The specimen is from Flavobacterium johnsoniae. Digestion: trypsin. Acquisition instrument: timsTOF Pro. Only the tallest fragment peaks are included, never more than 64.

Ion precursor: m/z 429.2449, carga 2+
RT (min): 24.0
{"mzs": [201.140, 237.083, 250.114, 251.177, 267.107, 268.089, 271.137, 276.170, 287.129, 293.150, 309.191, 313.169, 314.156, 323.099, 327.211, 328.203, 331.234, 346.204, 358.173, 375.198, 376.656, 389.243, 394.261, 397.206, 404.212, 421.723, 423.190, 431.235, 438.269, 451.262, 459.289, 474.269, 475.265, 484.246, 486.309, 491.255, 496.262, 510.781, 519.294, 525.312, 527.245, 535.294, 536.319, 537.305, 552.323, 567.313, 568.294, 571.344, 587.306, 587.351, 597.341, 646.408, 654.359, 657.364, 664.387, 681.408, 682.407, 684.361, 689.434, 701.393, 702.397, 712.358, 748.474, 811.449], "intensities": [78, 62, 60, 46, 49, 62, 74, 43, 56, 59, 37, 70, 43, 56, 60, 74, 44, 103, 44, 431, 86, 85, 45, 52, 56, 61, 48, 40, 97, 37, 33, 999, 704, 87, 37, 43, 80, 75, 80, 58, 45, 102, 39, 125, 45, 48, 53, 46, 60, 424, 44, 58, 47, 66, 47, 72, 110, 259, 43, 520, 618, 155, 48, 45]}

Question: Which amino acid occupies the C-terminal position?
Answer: Arginine, written R.

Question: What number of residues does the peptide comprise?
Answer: The peptide has 8 residues.

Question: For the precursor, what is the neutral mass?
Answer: Mass (neutral) 856.475 Da, computed as (m/z − 1.00728) × 2.

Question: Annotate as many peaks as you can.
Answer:
375.198 → y3
474.269 → y4
587.351 → y5
701.393 → y6
271.137 → b3
358.173 → y3-NH3
684.361 → y6-NH3
536.319 → b6-H2O
537.305 → b6-NH3

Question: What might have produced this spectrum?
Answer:
1. GVNIVAER, probability 98%

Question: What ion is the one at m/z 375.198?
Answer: m/z 375.198 = y3; the last 3 residues (AER), charge 1+.